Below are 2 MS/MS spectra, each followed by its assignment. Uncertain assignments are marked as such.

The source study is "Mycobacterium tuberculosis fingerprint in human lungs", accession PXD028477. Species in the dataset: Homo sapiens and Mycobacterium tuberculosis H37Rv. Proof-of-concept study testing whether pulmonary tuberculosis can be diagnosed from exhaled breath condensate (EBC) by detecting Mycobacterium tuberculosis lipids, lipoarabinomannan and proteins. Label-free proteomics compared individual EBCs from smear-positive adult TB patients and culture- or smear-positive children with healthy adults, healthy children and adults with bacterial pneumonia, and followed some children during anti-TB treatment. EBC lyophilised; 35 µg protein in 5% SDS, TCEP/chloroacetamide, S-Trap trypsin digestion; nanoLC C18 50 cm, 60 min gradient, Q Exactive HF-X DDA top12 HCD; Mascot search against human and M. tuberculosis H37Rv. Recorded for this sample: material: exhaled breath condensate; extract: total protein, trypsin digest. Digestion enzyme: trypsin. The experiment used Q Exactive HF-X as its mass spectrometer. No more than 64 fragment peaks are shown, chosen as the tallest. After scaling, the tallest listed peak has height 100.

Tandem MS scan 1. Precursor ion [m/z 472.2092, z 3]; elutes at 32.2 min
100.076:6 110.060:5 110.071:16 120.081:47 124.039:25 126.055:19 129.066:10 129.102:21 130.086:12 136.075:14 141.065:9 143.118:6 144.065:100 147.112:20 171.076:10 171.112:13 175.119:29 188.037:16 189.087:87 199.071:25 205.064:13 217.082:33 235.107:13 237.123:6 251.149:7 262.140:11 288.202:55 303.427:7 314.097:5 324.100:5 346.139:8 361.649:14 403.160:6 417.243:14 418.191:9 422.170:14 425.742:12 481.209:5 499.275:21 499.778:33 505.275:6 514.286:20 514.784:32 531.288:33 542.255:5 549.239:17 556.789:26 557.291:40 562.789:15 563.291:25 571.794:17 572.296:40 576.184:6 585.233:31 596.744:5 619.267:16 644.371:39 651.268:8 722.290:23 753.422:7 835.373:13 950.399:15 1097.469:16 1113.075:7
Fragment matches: y1 147.112 | y2 262.140 | y3 422.170 | y4 585.233 | y5 722.290 | y5 2+ 361.649 | y6 835.373 | y6 2+ 418.191 | y7 950.399 | y8 1097.469 | y8 2+ 549.239 | y10 2+ 651.268 | b2 171.112 | y1-H2O 129.102 | y1-NH3 130.086 | y10-CH4SO 2+ 619.267 | a2 143.118 | internal HYC[Carbamidomethyl]D 576.184 | immonium H 110.071 | immonium F 120.081 | immonium Y 136.075
Leading candidate: LGM[Oxidation]FDLHYC[Carbamidomethyl]DK [firm, 99%]
Mods: oxidation on M3 and carbamidomethylation on C9
Calculated mass: 1413.6057 Da
Error: +0.0 ppm
Protein match: Alpha-1-antiproteinase (SERPINA1, P34955)
Measured neutral mass: 1413.606 Da

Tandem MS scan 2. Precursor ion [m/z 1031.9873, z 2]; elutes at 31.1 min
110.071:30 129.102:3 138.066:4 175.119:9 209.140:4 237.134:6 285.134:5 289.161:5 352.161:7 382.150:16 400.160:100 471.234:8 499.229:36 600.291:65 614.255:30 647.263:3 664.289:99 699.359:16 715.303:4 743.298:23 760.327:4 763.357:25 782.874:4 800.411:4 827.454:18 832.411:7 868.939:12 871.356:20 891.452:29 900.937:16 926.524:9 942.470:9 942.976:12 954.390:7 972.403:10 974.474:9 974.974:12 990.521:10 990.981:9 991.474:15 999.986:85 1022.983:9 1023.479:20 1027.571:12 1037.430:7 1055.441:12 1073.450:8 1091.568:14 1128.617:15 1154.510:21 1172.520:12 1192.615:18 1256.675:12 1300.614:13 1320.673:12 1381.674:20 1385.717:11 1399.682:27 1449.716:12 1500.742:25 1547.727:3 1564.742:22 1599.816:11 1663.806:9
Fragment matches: y1 175.119 | y2 289.161 | y5 664.289 | y6 763.357 | y7 891.452 | y8 990.521 | y9 1091.568 | y10 1192.615 | y11 1320.673 | y12 1449.716 | y13 1564.742 | y13 2+ 782.874 | y14 1663.806 | y14 2+ 832.411 | y15 2+ 900.937 | y16 2+ 974.474 | b3 400.160 | b4 499.229 | b5 614.255 | b6 743.298 | b7 871.356 | b8 972.403 | b9 1073.450 | b10 1172.520 | b11 1300.614 | b12 1399.682 | y5-CH4SO 600.291 | y5-NH3 647.263 | y6-CH4SO 699.359 | y7-CH4SO 827.454 | y8-CH4SO 926.524 | y9-CH4SO 1027.571 | y10-CH4SO 1128.617 | y11-CH4SO 1256.675 | y12-CH4SO 1385.717 | y13-CH4SO 1500.742 | y13-NH3 1547.727 | y14-CH4SO 1599.816 | y14-CH4SO 2+ 800.411 | y15-CH4SO 2+ 868.939 | y16-CH4SO 2+ 942.470 | b3-H2O 382.150 | b8-H2O 954.390 | b9-H2O 1055.441 | b10-H2O 1154.510 | b12-H2O 1381.674 | a4 471.234 | a6 715.303 | precursor-CH4SO 2+ 999.986 | precursor-H2O 2+ 1022.983 | precursor-NH3 2+ 1023.479 | internal HV-CO 209.140 | internal HV 237.134 | internal FH 285.134 | internal HVD 352.161 | immonium H 110.071 | y16-CH4SO 2+ iso1 942.976 | y16 2+ iso1 974.974
Leading candidate: DFHVDEQTTVKVPMM[Oxidation]NR [tentative, 60%] / DFHVDEQTTVKVPM[Oxidation]MNR [tentative, 40%]
Protein match: Alpha-1-antiproteinase (SERPINA1, P34955)
Measured neutral mass: 2061.960 Da